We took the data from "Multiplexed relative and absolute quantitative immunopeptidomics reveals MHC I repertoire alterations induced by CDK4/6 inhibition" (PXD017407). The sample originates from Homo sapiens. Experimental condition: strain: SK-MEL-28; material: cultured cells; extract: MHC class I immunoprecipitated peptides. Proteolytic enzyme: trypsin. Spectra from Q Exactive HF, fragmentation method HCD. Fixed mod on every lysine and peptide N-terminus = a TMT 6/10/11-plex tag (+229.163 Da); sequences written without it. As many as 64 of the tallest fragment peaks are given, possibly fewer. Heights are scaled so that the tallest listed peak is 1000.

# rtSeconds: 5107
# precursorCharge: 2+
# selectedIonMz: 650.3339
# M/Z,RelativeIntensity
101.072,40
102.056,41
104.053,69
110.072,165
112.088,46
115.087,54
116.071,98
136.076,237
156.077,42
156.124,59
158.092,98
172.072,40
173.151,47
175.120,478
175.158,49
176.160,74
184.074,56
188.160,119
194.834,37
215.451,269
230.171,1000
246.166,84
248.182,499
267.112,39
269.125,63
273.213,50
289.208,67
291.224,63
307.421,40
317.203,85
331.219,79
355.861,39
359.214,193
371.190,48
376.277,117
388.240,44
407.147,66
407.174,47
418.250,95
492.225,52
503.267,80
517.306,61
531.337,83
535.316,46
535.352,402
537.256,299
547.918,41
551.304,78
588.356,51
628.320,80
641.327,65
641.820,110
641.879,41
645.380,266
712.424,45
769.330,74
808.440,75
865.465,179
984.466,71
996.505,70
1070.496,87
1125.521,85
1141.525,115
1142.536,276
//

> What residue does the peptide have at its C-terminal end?
Arginine, R.

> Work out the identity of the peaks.
m/z 102.056: immonium E
m/z 104.053: immonium M
m/z 112.088: immonium R-17
m/z 136.076: immonium Y
m/z 158.092: y1-17
m/z 175.120: y1
m/z 230.171: tag ion
m/z 289.208: a1
m/z 317.203: b1
m/z 418.250: b2
m/z 492.225: y4
m/z 531.337: b3
m/z 641.327: precursor-18^2
m/z 641.820: precursor-17^2
m/z 645.380: b4
m/z 769.330: y6
m/z 808.440: b5
m/z 865.465: b6
m/z 996.505: b7

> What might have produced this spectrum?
{"STLNYGMER": 0.99}